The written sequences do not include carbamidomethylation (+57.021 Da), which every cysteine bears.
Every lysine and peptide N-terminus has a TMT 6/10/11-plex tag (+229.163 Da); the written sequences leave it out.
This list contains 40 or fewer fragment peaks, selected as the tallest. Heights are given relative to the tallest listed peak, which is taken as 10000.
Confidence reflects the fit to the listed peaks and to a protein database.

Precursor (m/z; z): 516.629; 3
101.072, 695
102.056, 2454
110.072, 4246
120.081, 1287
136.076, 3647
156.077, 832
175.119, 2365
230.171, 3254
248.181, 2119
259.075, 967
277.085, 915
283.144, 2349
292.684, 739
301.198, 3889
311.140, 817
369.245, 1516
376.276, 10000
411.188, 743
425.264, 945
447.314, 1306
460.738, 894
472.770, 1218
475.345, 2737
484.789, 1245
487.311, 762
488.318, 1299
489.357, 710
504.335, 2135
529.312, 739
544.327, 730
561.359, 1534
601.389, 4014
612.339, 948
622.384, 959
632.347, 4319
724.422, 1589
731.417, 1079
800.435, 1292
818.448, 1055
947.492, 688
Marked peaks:
ion	m/z
y(1) +K	376.276
y(2) +Q	504.335
y(3) +P	601.389
y(3)++	301.198
b(4)	632.347
b(5) +V	731.417
b(6) +S	818.448
b(7) +E	947.492
y(2)-NH3	487.311
y(3)-NH3++	292.684
b(6)-H2O	800.435
imm(Q)	101.072
imm(E)	102.056
cleaved tag	230.171
Potential peptides:
#1 TVSDVSEPQK (confident, 99%)
PTMs: only the fixed ones
Explained intensity: 48%
Bond coverage: 6 of 9
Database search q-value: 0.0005
Residues the ladder does not order: T1-D4

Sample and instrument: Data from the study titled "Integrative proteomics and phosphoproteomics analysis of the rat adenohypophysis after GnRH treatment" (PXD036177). The sample was sourced from Rattus norvegicus. Recorded for this sample: material: adenohypophysis; multiplexed conditions: negative control and GnRH (gonadorelin) treated. Proteolysis was carried out with trypsin. The peptide ions were fragmented by HCD; the mass spectrometer was Q Exactive HF.